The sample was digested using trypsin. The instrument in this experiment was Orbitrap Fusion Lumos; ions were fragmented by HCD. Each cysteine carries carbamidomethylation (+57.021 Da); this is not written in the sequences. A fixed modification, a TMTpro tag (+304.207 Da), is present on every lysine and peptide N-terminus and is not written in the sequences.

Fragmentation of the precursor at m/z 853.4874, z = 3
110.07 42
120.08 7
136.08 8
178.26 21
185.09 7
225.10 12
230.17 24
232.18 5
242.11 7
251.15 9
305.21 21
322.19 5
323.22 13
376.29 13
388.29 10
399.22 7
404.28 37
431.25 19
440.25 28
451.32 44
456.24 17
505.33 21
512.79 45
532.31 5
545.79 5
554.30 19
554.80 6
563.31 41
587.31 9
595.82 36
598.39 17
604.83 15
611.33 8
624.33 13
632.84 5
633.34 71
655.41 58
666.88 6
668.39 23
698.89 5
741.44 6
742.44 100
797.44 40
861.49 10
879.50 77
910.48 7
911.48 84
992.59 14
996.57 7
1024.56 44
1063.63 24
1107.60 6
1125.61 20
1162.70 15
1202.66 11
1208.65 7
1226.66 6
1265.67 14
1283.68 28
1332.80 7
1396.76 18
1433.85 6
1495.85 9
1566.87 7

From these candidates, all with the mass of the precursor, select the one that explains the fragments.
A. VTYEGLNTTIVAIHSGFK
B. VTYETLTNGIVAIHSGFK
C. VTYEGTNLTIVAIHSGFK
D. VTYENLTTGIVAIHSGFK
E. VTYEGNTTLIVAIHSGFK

Select D (VTYENLTTGIVAIHSGFK). In terms of matched b and y ions, the counts are 18 for A, 20 for B, 18 for C, 24 for D and 18 for E.

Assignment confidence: 0.99
Identified fragments: 110.07 = imm H, 120.08 = imm F, 136.08 = imm Y, 225.10 = int(HS), 251.15 = int(IH), 305.21 = whole tag, 322.19 = int(AIH), 376.29 = a1, 404.28 = b1, 431.25 = y5-18(2+), 440.25 = y5(2+), 451.32 = y1, 505.33 = b2, 532.31 = y7(2+), 598.39 = y2, 655.41 = y3, 668.39 = b3, 742.44 = y4, 797.44 = b4, 861.49 = y5-18, 879.50 = y5, 911.48 = b5, 992.59 = y6, 996.57 = a6, 1024.56 = b6, 1063.63 = y7, 1107.60 = b7-18, 1125.61 = b7, 1162.70 = y8, 1208.65 = b8-18, 1226.66 = b8, 1265.67 = b9-18, 1283.68 = b9, 1332.80 = y10, 1396.76 = b10, 1433.85 = y11, 1495.85 = b11, 1566.87 = b12